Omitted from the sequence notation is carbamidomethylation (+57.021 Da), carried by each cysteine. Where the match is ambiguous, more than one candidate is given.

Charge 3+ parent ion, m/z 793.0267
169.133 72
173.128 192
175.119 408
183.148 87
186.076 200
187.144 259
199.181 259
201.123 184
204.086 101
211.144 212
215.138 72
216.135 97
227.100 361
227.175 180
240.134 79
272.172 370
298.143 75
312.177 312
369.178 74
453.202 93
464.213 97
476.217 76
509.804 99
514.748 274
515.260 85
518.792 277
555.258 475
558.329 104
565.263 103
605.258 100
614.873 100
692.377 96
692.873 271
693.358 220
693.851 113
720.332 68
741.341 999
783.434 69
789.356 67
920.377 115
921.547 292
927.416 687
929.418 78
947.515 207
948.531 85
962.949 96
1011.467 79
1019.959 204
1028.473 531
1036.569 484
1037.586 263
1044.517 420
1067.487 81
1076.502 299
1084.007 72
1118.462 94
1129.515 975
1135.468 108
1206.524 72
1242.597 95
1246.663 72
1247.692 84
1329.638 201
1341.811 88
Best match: MSKEEWEQSITTWWNEHR (firm)
Modifications: none
Chemical formula: C105H149N29O33S
Calculated monoisotopic mass: 2376.0593 Da
Precursor mass error: -0.4 ppm
Order not shown by the fragments: M1-S2, K3-E4, W6-E7, N15-E16
Assigned peaks: int(SI-CO) 173.128, y(1)+ 175.119, int(IT-CO) 187.144, int(SI) 201.123, int(IT) 215.138, int(SK) 216.135, y(2)+ 312.177, y(6)++ 464.213, b(4)+ 476.217, y(4)+ 555.258, y(8)++ 565.263, b(5)+ 605.258, y(16)+++ 720.332, y(5)+ 741.341, b(7)+ 920.377, y(6)+ 927.416, y(7)+ 1028.473, y(8)+ 1129.515, b(9)+ 1135.468, y(9)+ 1242.597, y(10)+ 1329.638

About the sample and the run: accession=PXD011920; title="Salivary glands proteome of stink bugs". Sample conditions: material: salivary glands (mature females); extract: soluble protein, trypsin digest. Enzyme: trypsin. Acquisition instrument: Q Exactive Plus.